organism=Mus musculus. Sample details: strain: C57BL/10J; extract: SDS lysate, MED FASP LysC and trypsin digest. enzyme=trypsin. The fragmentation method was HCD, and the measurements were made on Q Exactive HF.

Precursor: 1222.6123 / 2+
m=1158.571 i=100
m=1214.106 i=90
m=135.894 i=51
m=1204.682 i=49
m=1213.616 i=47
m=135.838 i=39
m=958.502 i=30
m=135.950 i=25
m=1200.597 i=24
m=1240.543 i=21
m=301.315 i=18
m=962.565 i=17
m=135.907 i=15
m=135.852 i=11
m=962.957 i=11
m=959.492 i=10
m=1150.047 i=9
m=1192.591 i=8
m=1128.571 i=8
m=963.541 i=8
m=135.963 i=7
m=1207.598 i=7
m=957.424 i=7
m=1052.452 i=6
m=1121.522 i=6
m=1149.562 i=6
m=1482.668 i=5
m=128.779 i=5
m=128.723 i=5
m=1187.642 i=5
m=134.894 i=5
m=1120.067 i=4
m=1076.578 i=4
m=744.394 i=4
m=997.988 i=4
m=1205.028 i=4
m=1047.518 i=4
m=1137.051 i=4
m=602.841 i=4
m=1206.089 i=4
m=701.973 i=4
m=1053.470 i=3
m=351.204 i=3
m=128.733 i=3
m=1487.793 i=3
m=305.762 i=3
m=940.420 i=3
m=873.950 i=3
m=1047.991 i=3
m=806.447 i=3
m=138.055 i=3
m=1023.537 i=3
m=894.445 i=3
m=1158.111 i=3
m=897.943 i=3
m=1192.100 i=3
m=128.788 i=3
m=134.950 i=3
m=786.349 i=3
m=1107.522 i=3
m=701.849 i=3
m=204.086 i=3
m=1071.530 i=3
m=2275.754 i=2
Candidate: TSPNEGLSGNPADLERREAVFGK
Probability correct: 99%
Mods: none; Calculated mass: 2443.2092 Da; Species: Mus musculus; Order not shown by the fragments: T1-S2, P3-E5, G6-S8, G9-N10, P11-D13, L14-E15, E18-A19, F21-G22
Explained peaks:
mz,ion
351.204,y3
806.447,y7
962.565,y8
1204.682,y10
1487.793,y13
744.394,y13++
958.502,y18++
1128.571,y21++
786.349,b8
957.424,b10
1240.543,b13
1482.668,b15
897.943,b17++
997.988,b19++
1047.518,b20++
1149.562,b22++
1187.642,y10-NH3
1071.530,y20-NH3++
1120.067,y21-NH3++
1107.522,b12-H2O
1213.616,precursor-H2O++
1214.106,precursor-NH3++